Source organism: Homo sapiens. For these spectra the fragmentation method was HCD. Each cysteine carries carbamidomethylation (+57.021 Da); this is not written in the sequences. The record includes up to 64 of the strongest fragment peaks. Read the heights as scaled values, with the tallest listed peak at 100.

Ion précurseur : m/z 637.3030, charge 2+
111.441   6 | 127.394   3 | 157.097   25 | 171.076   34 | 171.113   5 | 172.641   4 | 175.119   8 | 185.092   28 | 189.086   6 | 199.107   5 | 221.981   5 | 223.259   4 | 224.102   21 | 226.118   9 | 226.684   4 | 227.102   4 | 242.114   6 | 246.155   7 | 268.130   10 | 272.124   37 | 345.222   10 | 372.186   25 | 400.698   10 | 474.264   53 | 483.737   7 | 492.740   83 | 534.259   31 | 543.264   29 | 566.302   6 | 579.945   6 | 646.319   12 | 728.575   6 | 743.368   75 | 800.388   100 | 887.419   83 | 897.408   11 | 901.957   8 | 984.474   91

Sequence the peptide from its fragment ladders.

The precursor appears at m/z 637.3030 with charge 2+; its neutral mass is 1272.591 Da.

The y series is read from the C-terminus and starts from water plus a proton (19.018):
y1 175.119: +156.101 = R
y2 246.155: +71.036 = A
y3 345.222: +99.067 = V
y4 474.264: +129.042 = E
y6 646.319: +172.055 = possibly D + G (order not shown)
y7 743.368: +97.049 = P
y8 800.388: +57.020 = G
y9 887.419: +87.031 = S
y10 984.474: +97.055 = P
Remainder from the last y ion to MH+: 289.12 = unidentified residues

Combined: [gap 289.12]PSGP[gap 172.055]EVAR. These steps give only the mass of each gap.

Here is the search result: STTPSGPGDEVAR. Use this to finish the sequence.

289.12: STT, 289.127 by calculation
172.055: GD, 172.048 by calculation
The whole peptide comes to 1272.595 Da, against 1272.591 measured.

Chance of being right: 0.99
Ion assignments: y1 (175.119) | y2 (246.155) | y3 (345.222) | y4 (474.264) | y6 (646.319) | y7 (743.368) | y7(2+) (372.186) | y8 (800.388) | y8(2+) (400.698) | y9 (887.419) | y10 (984.474) | y10(2+) (492.740) | y11(2+) (543.264) | b2 (189.086) | y10-H2O(2+) (483.737) | y11-H2O(2+) (534.259) | b2-H2O (171.076) | b3-H2O (272.124) | int PS-CO (157.097) | int VA (171.113) | int PS (185.092) | int TP (199.107) | int PSG-H2O (224.102) | int PSG (242.114)